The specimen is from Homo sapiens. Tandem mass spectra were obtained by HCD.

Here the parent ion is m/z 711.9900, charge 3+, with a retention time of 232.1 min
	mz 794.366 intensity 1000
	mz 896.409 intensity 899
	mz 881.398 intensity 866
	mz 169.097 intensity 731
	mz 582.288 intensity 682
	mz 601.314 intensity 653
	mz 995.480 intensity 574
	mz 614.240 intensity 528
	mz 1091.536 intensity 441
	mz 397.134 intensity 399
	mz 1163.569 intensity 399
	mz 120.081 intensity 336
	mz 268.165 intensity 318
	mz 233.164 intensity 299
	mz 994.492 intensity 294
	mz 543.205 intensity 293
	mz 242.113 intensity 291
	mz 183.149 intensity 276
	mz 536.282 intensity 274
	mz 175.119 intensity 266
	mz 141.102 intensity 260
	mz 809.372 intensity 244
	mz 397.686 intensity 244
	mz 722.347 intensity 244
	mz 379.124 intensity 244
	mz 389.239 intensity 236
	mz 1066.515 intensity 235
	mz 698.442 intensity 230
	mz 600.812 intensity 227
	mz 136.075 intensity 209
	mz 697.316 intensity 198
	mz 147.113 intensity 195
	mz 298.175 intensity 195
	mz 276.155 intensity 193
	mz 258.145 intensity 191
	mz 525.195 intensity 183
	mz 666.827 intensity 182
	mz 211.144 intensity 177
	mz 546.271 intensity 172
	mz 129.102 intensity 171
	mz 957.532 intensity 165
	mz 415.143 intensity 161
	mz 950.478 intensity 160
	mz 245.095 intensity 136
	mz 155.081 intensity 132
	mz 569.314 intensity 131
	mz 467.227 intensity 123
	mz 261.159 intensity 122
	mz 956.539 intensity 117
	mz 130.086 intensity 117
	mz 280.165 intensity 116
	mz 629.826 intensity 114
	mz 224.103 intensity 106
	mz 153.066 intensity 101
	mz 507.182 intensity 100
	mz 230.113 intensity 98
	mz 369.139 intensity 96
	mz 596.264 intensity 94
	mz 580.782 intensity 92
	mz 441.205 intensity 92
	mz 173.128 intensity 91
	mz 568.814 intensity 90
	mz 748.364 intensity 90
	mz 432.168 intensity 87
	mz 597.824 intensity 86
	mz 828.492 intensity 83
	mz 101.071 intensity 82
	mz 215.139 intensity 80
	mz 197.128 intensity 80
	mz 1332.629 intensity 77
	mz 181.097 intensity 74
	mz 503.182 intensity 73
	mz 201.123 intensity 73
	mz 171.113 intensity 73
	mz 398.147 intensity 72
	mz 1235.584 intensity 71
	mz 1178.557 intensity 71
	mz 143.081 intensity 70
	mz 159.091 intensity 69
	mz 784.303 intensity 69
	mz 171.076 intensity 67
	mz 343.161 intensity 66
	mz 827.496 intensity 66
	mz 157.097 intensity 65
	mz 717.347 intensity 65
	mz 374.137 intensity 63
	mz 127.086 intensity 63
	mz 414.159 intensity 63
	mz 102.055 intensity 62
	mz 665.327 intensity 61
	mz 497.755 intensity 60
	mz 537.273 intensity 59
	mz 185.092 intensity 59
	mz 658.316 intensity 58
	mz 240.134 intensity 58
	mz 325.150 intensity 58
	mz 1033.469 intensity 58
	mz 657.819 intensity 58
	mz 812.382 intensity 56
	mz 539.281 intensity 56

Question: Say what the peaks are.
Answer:
imm Q: 101.07
imm E: 102.06
imm Y: 136.08
y(1): 175.12
int. PGS-H2O: 224.10
int. PGS: 242.11
int. SPL-H2O: 280.17
int. SPL: 298.18
int. STPG: 343.16
b(4)-H2O: 397.13
y(6) 2+: 397.69
b(4): 415.14
int. DSTQ: 432.17
y(7) 2+: 441.21
y(3): 467.23
y(8) 2+: 497.76
b(5)-H2O: 525.20
y(9)-H2O 2+: 537.27
int. PGSPLS: 539.28
b(5): 543.21
y(9) 2+: 546.27
y(10)-H2O 2+: 580.78
y(4): 596.26
b(6): 614.24
y(12)-H2O 2+: 657.82
y(12)-NH3 2+: 658.32
y(12) 2+: 666.83
y(5): 697.32
y(13) 2+: 717.35
b(8)-H2O: 784.30
y(6): 794.37
y(7): 881.40
y(8): 994.49
y(9): 1091.54
y(10): 1178.56
y(11): 1235.58
y(12): 1332.63

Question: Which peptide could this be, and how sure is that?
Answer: (pyro)-QDSTQASTPGSPLSPTEYER (confidence 0.99)

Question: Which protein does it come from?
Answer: Acrosin-binding protein (ACRBP, Q8NEB7), residues 26 to 45.

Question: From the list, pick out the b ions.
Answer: b4, b5 and b6.

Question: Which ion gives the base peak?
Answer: The peak at m/z 794.366 is the ion y(6), which here means the last 6 residues (PTEYER), charge 1+.